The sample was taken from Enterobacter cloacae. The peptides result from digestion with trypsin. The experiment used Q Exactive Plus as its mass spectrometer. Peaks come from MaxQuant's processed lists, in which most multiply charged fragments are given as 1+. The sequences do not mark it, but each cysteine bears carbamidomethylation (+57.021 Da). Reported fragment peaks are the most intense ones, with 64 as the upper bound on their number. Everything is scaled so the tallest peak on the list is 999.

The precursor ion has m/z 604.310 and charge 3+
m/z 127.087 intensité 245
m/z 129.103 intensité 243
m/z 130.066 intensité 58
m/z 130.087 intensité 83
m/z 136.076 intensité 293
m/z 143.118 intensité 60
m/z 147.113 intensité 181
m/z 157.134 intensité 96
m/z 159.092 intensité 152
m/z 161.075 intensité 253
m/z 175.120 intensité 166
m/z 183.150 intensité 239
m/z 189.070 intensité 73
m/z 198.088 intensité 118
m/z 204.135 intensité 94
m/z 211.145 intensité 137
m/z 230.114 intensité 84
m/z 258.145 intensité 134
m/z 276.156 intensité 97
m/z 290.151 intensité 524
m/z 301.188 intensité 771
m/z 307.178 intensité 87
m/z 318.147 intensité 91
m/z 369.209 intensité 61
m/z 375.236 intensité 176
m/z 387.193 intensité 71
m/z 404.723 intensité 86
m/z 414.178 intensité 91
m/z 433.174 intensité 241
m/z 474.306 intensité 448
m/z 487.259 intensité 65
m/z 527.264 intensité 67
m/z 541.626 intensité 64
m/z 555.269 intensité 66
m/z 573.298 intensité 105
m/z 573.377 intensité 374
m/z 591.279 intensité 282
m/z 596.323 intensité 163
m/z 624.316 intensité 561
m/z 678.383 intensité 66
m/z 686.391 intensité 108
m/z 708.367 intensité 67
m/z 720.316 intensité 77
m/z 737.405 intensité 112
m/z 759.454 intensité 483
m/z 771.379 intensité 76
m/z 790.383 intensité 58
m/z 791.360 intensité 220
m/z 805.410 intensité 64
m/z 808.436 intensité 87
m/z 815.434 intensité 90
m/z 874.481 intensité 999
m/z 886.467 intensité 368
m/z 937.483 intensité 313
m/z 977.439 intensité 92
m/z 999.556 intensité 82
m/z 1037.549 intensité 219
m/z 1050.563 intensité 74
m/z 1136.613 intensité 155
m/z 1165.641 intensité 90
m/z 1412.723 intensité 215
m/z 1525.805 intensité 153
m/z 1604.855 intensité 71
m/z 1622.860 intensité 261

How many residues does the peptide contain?
It contains 17 residues.

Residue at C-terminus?
Lysine, i.e. K.

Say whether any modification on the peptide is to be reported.
Nope.

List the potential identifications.
  GMPLFEHIAELNGTPGK, probability 99%

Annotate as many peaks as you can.
y3 (301.19) | internal PLFEH (624.32) | y9 (886.47) | y15 (1622.86) | a2 (161.08) | y1-18 (129.10) | y13 (1412.72) | y1 (147.11) | y11 (1136.61) | y14 (1525.81) | internal PLFEHI (737.41) | y7 (686.39) | y6 (573.30) | y2 (204.14) | internal FEH (414.18) | y8 (815.43) | y1-17 (130.09) | y10 (999.56) | b2 (189.07) | y15-18 (1604.86) | internal LFEH (527.26) | internal PLFE (487.26) | y15^3 (541.63)